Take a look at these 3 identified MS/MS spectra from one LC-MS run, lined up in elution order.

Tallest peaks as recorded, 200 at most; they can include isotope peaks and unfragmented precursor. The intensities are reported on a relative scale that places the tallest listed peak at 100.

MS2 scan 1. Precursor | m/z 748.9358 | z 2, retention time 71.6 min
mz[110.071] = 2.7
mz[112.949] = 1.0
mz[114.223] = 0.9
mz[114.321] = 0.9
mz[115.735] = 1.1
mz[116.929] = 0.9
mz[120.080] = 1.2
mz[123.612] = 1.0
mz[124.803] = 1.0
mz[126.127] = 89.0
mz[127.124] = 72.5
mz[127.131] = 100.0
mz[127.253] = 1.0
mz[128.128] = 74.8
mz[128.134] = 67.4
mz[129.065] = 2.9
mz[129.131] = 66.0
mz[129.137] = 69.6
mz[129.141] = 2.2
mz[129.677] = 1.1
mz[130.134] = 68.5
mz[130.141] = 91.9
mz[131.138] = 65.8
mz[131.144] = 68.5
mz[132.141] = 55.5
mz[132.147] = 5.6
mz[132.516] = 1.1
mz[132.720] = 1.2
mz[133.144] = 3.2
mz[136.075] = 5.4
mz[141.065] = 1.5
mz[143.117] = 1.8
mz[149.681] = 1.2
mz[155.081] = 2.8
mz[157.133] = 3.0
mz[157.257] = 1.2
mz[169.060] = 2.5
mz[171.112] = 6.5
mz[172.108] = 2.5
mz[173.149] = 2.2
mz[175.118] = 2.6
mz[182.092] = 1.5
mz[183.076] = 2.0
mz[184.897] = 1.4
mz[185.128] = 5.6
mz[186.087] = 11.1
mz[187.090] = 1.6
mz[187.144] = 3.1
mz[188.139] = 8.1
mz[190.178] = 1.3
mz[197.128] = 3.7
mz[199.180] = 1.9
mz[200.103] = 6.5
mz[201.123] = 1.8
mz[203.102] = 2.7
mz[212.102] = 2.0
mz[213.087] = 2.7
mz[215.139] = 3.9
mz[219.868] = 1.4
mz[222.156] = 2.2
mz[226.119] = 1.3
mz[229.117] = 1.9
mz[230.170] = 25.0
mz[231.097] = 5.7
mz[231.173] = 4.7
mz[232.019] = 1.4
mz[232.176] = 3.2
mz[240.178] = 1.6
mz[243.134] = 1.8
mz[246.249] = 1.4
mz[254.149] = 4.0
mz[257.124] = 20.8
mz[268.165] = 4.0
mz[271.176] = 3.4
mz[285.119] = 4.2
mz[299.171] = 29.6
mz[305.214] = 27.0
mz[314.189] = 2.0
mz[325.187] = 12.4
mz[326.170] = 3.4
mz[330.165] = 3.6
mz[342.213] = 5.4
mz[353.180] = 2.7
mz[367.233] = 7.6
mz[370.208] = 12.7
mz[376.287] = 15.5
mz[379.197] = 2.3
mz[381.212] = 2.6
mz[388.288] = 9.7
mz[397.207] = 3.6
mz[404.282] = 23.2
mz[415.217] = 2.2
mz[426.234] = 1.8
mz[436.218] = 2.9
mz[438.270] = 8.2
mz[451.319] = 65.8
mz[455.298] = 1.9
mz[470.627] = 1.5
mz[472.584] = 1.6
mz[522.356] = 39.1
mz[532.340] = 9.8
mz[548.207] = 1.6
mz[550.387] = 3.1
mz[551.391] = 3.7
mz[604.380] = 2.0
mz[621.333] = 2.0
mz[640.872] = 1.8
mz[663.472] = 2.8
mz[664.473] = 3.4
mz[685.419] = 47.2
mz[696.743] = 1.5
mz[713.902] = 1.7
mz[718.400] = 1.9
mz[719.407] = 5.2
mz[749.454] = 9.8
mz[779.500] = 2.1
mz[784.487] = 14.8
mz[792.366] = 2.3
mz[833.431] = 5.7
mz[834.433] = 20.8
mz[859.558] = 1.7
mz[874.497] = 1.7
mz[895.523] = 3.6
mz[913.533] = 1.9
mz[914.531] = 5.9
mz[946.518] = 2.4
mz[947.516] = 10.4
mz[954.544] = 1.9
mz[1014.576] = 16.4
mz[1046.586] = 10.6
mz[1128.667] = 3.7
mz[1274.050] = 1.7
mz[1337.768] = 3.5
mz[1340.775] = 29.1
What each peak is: 451.32 [y1 +K[+304.2071]]; 522.36 [y2 +A]; 685.42 [y3 +Y]; 784.49 [y4 +V]; 913.53 [y5 +E]; 1014.58 [y6 +T]; 171.11 [b2 +LG]; 299.17 [b3 +Q]; 370.21 [b4 +A]; 895.52 [y5-H2O]; 353.18 [b4-NH3]; 143.12 [a2]; 271.18 [a3]; 342.21 [a4]; 257.12 [int GQA]; 330.17 [int TEV]; 415.22 [int ALTE]; 136.08 [Y immonium]; 305.21 [cleaved tag]; 126.13 [tag reporter]; 127.12 [tag reporter]; 127.13 [tag reporter]; 128.13 [tag reporter]; 128.13 [tag reporter]; 129.13 [tag reporter]; 129.14 [tag reporter]; 129.14 [tag reporter]; 130.13 [tag reporter]; 130.14 [tag reporter]; 131.14 [tag reporter]; 131.14 [tag reporter]; 132.14 [tag reporter]; 132.15 [tag reporter]; 133.14 [tag reporter]
Best candidate: LGQALTEVYAK[+304.2071], confident
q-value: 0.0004
Measured neutral mass: 1495.857 Da

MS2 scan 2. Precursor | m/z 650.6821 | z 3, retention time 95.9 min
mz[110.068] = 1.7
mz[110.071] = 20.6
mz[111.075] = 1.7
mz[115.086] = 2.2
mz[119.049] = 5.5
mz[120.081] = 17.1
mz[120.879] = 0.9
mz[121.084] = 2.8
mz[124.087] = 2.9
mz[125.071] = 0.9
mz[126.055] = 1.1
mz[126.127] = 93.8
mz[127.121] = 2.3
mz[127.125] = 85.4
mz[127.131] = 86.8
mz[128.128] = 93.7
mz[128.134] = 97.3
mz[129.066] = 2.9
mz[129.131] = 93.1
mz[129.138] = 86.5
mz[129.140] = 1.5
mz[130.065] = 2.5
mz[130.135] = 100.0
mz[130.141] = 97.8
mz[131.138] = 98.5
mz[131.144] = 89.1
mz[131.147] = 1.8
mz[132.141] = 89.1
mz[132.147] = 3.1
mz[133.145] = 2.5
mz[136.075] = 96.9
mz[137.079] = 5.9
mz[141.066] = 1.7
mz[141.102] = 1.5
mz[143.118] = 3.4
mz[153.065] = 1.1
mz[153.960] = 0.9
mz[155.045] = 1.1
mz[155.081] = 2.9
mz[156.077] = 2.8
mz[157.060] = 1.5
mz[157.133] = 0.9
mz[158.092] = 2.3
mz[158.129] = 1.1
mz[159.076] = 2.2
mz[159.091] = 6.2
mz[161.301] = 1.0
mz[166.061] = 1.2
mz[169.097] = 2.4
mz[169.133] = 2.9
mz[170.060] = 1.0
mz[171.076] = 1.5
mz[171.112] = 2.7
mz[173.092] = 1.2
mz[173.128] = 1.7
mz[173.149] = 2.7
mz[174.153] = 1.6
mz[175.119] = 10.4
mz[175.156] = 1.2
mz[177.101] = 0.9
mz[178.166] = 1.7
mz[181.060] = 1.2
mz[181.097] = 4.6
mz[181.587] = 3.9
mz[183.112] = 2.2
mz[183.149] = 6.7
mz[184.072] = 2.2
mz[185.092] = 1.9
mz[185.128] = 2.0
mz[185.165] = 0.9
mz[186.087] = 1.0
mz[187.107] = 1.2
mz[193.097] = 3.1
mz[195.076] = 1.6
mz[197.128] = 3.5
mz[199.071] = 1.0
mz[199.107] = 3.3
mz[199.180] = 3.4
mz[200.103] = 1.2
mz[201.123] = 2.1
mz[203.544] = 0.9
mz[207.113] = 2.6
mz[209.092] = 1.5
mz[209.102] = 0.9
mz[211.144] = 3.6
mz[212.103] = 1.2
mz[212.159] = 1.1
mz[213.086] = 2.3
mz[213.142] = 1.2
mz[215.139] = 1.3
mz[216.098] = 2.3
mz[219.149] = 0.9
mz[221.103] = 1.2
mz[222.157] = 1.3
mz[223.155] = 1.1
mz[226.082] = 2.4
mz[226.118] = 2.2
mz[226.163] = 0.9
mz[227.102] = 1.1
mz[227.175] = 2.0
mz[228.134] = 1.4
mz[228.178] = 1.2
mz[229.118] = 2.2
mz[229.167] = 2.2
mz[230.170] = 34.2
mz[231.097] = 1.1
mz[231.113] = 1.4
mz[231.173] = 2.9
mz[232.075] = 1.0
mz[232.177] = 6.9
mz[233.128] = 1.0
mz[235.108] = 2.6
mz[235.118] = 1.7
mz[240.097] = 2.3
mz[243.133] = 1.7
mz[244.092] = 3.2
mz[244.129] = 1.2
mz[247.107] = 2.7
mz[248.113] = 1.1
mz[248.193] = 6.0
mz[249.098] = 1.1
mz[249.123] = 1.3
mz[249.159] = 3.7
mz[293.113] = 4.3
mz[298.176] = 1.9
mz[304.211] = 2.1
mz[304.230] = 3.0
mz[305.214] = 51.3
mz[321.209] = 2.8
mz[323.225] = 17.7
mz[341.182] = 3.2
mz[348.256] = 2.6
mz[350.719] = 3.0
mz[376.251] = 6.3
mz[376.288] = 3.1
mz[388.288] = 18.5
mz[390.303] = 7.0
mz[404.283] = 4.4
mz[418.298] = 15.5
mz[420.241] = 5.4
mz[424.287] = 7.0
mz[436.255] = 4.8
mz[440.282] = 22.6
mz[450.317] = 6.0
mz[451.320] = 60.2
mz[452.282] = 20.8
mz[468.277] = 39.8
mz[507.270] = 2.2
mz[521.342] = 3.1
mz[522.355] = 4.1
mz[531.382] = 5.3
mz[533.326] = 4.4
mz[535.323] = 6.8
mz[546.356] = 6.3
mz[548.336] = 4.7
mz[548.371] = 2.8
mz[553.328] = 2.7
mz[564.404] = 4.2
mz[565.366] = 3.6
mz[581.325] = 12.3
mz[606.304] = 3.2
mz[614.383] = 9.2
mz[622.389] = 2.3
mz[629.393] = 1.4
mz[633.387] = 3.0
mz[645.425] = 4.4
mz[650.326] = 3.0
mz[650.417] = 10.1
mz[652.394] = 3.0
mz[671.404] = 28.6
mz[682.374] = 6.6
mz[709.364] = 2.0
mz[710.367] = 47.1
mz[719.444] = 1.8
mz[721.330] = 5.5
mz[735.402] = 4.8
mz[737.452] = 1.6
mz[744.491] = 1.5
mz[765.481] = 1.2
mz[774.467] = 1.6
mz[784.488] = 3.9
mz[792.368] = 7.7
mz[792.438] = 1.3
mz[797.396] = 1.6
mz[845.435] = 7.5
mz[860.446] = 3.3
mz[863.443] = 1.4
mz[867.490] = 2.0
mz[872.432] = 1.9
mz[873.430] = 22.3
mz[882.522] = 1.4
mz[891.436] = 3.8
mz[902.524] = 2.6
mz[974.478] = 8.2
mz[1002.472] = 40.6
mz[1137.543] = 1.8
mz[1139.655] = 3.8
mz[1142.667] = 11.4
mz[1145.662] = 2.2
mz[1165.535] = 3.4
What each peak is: 451.32 [y1 +K[+304.2071]]; 226.16 [y1 2+]; 614.38 [y2 +Y]; 671.40 [y3 +G]; 784.49 [y4 +L]; 452.28 [b1 +[+304.2071]-F]; 581.33 [b2 +E]; 710.37 [b3 +E]; 873.43 [b4 +Y]; 1002.47 [b5 +E]; 1165.54 [b6 +Y]; 424.29 [a1]; 553.33 [a2]; 682.37 [a3]; 845.44 [a4]; 974.48 [a5]; 1137.54 [a6]; 143.12 [int LG-CO]; 171.11 [int LG]; 293.11 [int EY]; 120.08 [F immonium]; 136.08 [Y immonium]; 305.21 [cleaved tag]; 126.13 [tag reporter]; 127.12 [tag reporter]; 127.13 [tag reporter]; 127.13 [tag reporter]; 128.13 [tag reporter]; 128.13 [tag reporter]; 129.13 [tag reporter]; 129.14 [tag reporter]; 129.14 [tag reporter]; 130.14 [tag reporter]; 130.14 [tag reporter]; 131.14 [tag reporter]; 131.14 [tag reporter]; 131.15 [tag reporter]; 132.14 [tag reporter]; 132.15 [tag reporter]; 133.15 [tag reporter]; 121.08 [F immonium iso1]; 137.08 [Y immonium iso1]
Best candidate: [+304.2071]-FEEYEYLGYK[+304.2071] with an M+1 precursor, probable
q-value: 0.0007
Measured neutral mass: 1949.024 Da (M+1 peak)

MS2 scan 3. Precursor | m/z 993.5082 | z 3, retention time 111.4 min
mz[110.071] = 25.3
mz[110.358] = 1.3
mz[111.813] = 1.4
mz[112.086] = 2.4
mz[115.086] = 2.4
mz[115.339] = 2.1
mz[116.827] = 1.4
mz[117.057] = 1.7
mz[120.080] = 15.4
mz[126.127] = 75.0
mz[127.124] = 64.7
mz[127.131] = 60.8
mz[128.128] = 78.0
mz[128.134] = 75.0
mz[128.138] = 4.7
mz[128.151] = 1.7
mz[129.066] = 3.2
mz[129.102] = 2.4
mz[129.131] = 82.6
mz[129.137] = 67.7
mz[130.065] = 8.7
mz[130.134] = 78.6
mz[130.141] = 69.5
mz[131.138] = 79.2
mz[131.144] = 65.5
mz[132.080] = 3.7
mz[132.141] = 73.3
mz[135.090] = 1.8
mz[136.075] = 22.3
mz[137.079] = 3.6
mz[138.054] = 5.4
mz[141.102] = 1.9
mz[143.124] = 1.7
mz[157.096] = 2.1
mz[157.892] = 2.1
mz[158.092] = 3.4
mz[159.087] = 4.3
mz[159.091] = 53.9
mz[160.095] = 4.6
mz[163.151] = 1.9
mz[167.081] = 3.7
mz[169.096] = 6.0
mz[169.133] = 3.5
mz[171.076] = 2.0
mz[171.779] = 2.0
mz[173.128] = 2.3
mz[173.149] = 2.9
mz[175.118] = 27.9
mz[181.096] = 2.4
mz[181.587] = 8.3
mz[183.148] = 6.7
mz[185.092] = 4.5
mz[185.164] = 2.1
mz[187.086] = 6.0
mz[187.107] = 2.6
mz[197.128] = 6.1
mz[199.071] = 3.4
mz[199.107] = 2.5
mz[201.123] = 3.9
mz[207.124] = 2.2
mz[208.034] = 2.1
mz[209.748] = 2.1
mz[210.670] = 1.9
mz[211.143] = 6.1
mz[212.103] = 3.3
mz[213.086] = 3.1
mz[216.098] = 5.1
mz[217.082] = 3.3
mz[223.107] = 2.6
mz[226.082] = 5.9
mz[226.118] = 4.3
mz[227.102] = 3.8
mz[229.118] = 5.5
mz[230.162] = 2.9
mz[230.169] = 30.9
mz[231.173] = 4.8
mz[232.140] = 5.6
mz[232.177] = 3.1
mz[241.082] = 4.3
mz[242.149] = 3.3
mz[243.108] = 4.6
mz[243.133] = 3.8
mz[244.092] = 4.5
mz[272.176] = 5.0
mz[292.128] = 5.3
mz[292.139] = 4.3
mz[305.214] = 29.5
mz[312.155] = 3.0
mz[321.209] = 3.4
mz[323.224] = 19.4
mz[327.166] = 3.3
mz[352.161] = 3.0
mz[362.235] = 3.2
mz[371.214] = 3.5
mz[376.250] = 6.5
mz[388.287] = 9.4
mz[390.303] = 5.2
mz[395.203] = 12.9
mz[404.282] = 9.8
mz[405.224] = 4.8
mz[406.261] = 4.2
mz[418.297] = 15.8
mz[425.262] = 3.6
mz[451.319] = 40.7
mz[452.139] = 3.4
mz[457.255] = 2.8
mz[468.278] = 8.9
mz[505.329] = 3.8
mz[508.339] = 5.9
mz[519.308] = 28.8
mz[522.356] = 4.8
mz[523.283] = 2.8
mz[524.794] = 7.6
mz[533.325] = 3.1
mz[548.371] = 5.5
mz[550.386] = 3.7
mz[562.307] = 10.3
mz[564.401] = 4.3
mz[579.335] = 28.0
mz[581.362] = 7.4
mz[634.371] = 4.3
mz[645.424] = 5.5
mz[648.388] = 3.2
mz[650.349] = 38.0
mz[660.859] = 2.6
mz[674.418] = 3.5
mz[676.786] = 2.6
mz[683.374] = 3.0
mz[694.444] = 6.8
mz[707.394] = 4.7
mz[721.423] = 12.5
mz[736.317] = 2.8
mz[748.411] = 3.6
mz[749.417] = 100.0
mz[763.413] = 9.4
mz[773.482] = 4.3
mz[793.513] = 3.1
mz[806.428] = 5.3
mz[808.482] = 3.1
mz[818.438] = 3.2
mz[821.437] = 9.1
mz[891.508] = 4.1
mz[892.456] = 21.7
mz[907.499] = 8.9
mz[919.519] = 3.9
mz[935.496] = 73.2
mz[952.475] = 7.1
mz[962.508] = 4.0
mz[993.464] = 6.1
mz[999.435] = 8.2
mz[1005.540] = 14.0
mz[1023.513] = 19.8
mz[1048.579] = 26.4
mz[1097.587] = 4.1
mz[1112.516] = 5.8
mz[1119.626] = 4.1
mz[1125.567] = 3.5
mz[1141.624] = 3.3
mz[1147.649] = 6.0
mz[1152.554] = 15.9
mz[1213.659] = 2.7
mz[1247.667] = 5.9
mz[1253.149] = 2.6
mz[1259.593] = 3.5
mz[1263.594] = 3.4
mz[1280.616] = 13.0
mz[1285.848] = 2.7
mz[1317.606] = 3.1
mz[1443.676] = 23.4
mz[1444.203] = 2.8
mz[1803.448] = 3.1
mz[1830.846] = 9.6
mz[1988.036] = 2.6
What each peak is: 175.12 [y1 +R]; 425.26 [y3 +HL]; 579.34 [y5 +PG]; 707.39 [y6 +Q]; 821.44 [y7 +N]; 952.48 [y8 +M]; 1023.51 [y9 +A]; 1152.55 [y10 +E]; 1280.62 [y11 +Q]; 1443.68 [y12 +Y]; 1830.85 [y17]; 404.28 [b1 +[+304.2071]-V]; 519.31 [b2 +D]; 650.35 [b3 +M]; 749.42 [b4 +V]; 935.50 [b5 +W]; 1048.58 [b6 +I]; 1147.65 [b7 +V]; 158.09 [y1-NH3]; 562.31 [y5-NH3]; 1263.59 [y11-NH3]; 721.42 [a4]; 907.50 [a5]; 129.10 [int VG-CO]; 157.10 [int VG]; 169.10 [int SV-H2O]; 187.11 [int SV]; 226.12 [int QP]; 243.11 [int NQ]; 292.13 [int YQ]; 292.14 [int PGH]; 405.22 [int PGHL]; 110.07 [H immonium]; 112.09 [R-NH3 immonium]; 136.08 [Y immonium]; 159.09 [W immonium]; 305.21 [cleaved tag]; 126.13 [tag reporter]; 127.12 [tag reporter]; 127.13 [tag reporter]; 128.13 [tag reporter]; 128.13 [tag reporter]; 128.14 [tag reporter]; 129.13 [tag reporter]; 129.14 [tag reporter]; 130.13 [tag reporter]; 130.14 [tag reporter]; 131.14 [tag reporter]; 131.14 [tag reporter]; 132.14 [tag reporter]; 137.08 [Y immonium iso1]; 160.10 [W immonium iso1]
Best candidate: [+304.2071]-VDMVWIVGGSSVYQEAMNQPGHLR with an M+1 precursor, confident
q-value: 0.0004
Measured neutral mass: 2977.503 Da (M+1 peak)

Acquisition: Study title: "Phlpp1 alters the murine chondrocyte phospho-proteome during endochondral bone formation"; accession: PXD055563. Derived from Mus musculus. The sample: material: chondrocytes; extract: total protein (unenriched); fraction: 02. The proteins were cleaved with trypsin. The instrument used was Orbitrap Fusion Lumos.